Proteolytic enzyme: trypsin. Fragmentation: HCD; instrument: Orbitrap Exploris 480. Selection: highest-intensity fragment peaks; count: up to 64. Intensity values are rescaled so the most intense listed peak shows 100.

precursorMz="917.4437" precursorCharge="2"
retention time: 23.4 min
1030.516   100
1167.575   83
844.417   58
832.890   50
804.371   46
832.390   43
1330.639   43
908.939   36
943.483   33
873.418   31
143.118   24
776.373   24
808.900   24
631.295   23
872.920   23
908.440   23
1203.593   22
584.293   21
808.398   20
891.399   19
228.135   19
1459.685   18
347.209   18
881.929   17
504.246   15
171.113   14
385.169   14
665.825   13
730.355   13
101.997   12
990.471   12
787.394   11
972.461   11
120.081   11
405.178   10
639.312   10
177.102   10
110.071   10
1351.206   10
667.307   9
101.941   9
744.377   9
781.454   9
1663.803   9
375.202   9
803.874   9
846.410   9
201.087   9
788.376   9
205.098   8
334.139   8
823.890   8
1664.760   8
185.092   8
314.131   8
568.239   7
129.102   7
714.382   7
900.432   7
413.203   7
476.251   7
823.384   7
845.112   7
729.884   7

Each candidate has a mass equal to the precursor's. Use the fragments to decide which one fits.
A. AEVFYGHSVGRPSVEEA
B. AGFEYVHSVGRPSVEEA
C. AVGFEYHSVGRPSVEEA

Answer: C, AVGFEYHSVGRPSVEEA.

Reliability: 99%
Ions assigned: y6 = 631.30; y7 = 787.39; y8 = 844.42; y9 = 943.48; y10 = 1030.52; y11 = 1167.58; y11++ = 584.29; y12 = 1330.64; y12++ = 665.83; y13 = 1459.69; y14++ = 803.87; y15++ = 832.39; y16++ = 881.93; b2 = 171.11; b3 = 228.14; b4 = 375.20; b5 = 504.25; b6 = 667.31; b7 = 804.37; b8 = 891.40; b9 = 990.47; b11 = 1203.59; b15++ = 808.40; b16++ = 872.92; y2-H2O = 201.09; y15-H2O++ = 823.38; y16-NH3++ = 873.42; b9-H2O = 972.46; a2 = 143.12; a4 = 347.21; a5 = 476.25; a6 = 639.31; a7 = 776.37; prec-H2O++ = 908.44; prec-NH3++ = 908.94; int(GF-CO) = 177.10; int(PS) = 185.09; int(GF) = 205.10; int(GFE) = 334.14; int(PSVE) = 413.20; H immonium = 110.07; F immonium = 120.08; b15++ M+1 = 808.90; y15-H2O++ M+1 = 823.89; y15++ M+1 = 832.89